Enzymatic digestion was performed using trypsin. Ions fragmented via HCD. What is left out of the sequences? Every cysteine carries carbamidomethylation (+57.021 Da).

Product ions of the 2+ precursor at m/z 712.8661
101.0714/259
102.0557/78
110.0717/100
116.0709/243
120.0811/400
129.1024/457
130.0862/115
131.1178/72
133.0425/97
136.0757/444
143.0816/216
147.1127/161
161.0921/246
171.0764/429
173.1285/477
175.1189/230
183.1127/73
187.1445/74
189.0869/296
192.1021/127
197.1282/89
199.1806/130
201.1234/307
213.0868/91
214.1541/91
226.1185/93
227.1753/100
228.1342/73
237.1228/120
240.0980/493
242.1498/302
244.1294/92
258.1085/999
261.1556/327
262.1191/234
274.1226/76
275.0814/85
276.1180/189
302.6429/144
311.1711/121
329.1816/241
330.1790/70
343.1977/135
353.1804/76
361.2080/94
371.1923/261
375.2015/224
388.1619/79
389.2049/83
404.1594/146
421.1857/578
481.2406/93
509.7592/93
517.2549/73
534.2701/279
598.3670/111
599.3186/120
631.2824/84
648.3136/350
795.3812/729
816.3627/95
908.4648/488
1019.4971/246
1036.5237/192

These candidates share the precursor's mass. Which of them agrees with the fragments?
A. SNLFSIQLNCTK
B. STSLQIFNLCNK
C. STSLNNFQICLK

(B)
In terms of matched b and y ions, the counts are 1 for A, 11 for B and 5 for C.

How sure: 99%
Peak identities: y1 +K (147.1127), y2 +N (261.1556), y3 +C (421.1857), y4 +L (534.2701), y5 +N (648.3136), y6 +F (795.3812), y7 +I (908.4648), y8 +Q (1036.5237), b2 +ST (189.0869), b3 +S (276.1180), b4 +L (389.2049), y1-H2O (129.1024), y1-NH3 (130.0862), y2-NH3 (244.1294), y3-NH3 (404.1594), y5-NH3 (631.2824), y8-NH3 (1019.4971), b2-H2O (171.0764), b3-H2O (258.1085), b4-H2O (371.1923), a2 (161.0921), a4 (361.2080), SL-CO internal (173.1285), SL-H2O internal (183.1127), SL internal (201.1234), LQ-CO internal (214.1541), NL internal (228.1342), LQ internal (242.1498), FN internal (262.1191), LC internal (274.1226), CN internal (275.0814), SLQ-H2O internal (311.1711), SLQ internal (329.1816), IFN internal (375.2015), NLC internal (388.1619), Imm-Q (101.0714), Imm-F (120.0811), Imm-C(cam) (133.0425)